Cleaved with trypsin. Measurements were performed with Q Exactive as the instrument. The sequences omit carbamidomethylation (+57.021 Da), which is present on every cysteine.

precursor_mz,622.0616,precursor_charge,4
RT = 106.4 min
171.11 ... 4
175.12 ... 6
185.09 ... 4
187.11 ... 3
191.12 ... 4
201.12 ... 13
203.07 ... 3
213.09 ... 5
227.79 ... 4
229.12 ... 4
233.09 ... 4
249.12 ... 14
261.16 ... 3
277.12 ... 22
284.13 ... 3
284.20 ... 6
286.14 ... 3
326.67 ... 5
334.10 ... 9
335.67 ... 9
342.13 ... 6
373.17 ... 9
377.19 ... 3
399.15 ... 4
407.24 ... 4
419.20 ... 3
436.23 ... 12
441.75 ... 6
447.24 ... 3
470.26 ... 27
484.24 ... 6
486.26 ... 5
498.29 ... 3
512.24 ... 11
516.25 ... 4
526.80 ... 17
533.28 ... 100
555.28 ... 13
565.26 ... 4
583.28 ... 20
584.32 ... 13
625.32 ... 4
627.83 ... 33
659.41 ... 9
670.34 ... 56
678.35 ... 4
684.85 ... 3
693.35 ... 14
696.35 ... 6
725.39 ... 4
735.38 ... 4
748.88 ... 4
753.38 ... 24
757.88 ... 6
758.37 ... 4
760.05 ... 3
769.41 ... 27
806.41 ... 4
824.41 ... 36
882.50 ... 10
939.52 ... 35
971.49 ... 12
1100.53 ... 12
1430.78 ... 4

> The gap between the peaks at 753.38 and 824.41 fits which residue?
The gap is 71.03, which matches alanine (A), residue mass 71.04.

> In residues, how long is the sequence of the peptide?
Number of residues: 24.

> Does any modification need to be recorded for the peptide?
Negative.

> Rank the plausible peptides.
APDEGLLGAFEMSDIGLVHPGFGR - high

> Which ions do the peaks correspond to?
171.11 = int(GL), 175.12 = y1, 185.09 = int(PD-CO), 201.12 = int(DI-CO), 203.07 = int(SD), 213.09 = int(PD), 229.12 = int(DI), 249.12 = int(FE-CO), 277.12 = int(FE), 284.13 = b3, 284.20 = int(GLL), 286.14 = int(DIG), 334.10 = int(MSD), 335.67 = y6 2+, 342.13 = int(PDE), 373.17 = int(SDIG), 399.15 = int(PDEG), 407.24 = int(GLVH), 436.23 = y4, 441.75 = y8 2+, 470.26 = y9 2+, 512.24 = int(PDEGL), 516.25 = y5-NH3, 526.80 = y10 2+, 533.28 = y5, 555.28 = a6, 565.26 = b6-H2O, 583.28 = b6, 584.32 = y11 2+, 625.32 = int(PDEGLL), 627.83 = y12 2+, 670.34 = y6, 678.35 = b7-H2O, 684.85 = y13-NH3 2+, 693.35 = y13 2+, 696.35 = b7, 735.38 = b8-H2O, 748.88 = y14-H2O 2+, 753.38 = b8, 757.88 = y14 2+, 769.41 = y7, 806.41 = b9-H2O, 824.41 = b9, 882.50 = y8, 939.52 = y9, 971.49 = b10, 1100.53 = b11